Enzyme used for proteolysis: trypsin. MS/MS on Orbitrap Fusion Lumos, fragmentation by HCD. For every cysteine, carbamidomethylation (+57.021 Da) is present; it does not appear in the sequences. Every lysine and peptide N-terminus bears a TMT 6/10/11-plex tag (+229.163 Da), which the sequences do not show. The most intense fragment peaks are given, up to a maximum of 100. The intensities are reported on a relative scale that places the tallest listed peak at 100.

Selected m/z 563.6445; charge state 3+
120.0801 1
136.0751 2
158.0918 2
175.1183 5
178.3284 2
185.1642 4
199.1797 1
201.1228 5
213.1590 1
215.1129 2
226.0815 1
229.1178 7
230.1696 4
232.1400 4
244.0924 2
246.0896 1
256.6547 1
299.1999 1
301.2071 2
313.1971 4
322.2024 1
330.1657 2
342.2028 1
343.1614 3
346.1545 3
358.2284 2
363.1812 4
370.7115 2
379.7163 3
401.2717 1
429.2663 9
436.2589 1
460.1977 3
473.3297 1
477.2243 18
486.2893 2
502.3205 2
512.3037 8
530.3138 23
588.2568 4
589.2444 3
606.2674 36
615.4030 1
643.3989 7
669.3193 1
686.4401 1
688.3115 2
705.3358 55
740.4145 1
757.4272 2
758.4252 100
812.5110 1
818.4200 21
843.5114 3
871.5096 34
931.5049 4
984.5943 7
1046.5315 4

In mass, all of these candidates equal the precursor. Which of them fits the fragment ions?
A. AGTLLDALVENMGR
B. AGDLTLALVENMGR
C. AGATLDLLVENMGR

AGATLDLLVENMGR, listed as C. A count of matched b and y ions gives 11 for A, 11 for B and 17 for C.

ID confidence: 99%
Peak annotations: y1-NH3 at 158.0918, y1 at 175.1183, int. LV-CO at 185.1642, int. LD-CO at 201.1228, int. LV at 213.1590, y2-NH3 at 215.1129, int. EN-H2O at 226.0815, int. LD at 229.1178, cleaved tag at 230.1696, y2 at 232.1400, int. EN at 244.0924, int. NM at 246.0896, b1 at 301.2071, int. TLD at 330.1657, int. LDL at 342.2028, int. VEN at 343.1614, y3-NH3 at 346.1545, b2 at 358.2284, y3 at 363.1812, a3 at 401.2717, b3 at 429.2663, y4-NH3 at 460.1977, y4 at 477.2243, a4 at 502.3205, b4-H2O at 512.3037, b4 at 530.3138, y5-H2O at 588.2568, y5-NH3 at 589.2444, y5 at 606.2674, a5 at 615.4030, b5 at 643.3989, y6-NH3 at 688.3115, y6 at 705.3358, b6-H2O at 740.4145, b6 at 758.4252, y7 at 818.4200, a7 at 843.5114, b7 at 871.5096, y8 at 931.5049, b8 at 984.5943, y9 at 1046.5315